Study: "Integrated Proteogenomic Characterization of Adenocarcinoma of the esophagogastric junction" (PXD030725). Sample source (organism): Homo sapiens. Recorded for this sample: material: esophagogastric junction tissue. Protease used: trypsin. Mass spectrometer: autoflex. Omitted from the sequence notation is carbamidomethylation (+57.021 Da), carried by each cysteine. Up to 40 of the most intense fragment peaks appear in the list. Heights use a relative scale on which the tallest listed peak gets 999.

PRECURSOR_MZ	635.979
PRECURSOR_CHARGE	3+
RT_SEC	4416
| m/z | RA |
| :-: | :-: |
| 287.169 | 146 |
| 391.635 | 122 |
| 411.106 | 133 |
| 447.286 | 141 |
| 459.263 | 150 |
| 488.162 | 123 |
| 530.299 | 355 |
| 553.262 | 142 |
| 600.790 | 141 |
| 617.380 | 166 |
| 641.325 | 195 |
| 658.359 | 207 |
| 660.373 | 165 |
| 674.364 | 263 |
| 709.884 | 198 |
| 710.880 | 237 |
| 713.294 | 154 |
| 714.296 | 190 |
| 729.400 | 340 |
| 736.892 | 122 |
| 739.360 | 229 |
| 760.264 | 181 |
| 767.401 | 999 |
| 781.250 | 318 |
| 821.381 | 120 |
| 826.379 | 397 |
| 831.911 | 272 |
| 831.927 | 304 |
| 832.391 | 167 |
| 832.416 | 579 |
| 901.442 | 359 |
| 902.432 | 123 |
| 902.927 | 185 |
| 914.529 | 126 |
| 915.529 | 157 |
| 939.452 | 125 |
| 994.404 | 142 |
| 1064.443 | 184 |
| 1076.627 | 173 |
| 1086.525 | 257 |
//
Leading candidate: NEEDAAELVALAQAVNAR with a sodium ion in place of a proton (+21.982 Da) (unlocalised)
P(correct): 0.90
From protein: Ubiquitin-like modifier-activating enzyme 1 (UBA1, P22314)
Taxon: Homo sapiens
Fragment matches: y4 = 459.263, y5 = 530.299, y6 = 658.359, y7 = 729.400, y13^2 = 674.364, y14^2 = 709.884, y15^2 = 767.401, y16^2 = 831.927, b4 = 488.162, b7 = 781.250, b10 = 1064.443, y6-17 = 641.325